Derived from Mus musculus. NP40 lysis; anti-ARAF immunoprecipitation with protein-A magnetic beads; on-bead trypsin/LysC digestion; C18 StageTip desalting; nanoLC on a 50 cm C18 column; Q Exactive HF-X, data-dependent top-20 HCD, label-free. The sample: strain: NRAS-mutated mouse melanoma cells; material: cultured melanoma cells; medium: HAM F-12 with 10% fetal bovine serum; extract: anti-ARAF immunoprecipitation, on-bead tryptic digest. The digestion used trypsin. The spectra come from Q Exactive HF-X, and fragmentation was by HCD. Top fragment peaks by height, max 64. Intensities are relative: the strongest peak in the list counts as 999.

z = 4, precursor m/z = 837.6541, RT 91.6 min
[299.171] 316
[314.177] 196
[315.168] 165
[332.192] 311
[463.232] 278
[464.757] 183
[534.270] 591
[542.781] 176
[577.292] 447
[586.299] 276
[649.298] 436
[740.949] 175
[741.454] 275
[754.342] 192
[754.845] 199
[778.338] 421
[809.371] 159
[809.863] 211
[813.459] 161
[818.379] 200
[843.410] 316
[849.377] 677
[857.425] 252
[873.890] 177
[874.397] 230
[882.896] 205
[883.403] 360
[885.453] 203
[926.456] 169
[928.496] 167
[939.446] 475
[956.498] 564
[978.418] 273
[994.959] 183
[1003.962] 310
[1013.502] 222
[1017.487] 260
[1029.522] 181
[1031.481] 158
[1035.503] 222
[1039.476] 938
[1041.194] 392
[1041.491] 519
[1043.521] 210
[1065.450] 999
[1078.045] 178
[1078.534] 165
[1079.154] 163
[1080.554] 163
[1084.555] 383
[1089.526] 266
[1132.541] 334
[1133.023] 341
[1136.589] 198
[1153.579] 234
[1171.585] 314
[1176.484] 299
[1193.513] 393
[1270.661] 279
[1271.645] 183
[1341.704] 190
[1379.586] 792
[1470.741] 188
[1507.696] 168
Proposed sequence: LNAMERQLQSVAELEQKWQSEAEDAMQGK (confidence 99%)
Elemental formula: C140H227N41O50S2 | Calculated monoisotopic mass: 3346.5922 Da | Error: -1.5 ppm | Cleavages seen: 21 of 28 | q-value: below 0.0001 | Protein match: HECT domain E3 ubiquitin protein ligase 4 (Hectd4, E9Q2E4) | Precursor neutral mass: 3346.587 Da | Stretches of unproven order: L1-A3, M4-Q7, Q27-K29
Explained peaks:
mz,ion
332.192,y3
463.232,y4
534.270,y5
649.298,y6
778.338,y7
849.377,y8
978.418,y9
1065.450,y10
1193.513,y11
1379.586,y12
1507.696,y13
754.342,y13^2
818.379,y14^2
882.896,y15^2
939.446,y16^2
1003.962,y17^2
1039.476,y18^2
1132.541,y20^2
299.171,b3
843.410,b7
956.498,b8
1084.555,b9
542.781,b9^2
1171.585,b10
586.299,b10^2
1270.661,b11
1341.704,b12
1470.741,b13
1078.045,b18^2
857.425,b22^3
315.168,y3-NH3
1176.484,y11-NH3
809.371,y14-H2O^2
809.863,y14-NH3^2
873.890,y15-H2O^2
994.959,y17-H2O^2
1153.579,b10-H2O
577.292,b10-H2O^2
928.496,a8
754.845,y13^2 M+1
874.397,y15-H2O^2 M+1
883.403,y15^2 M+1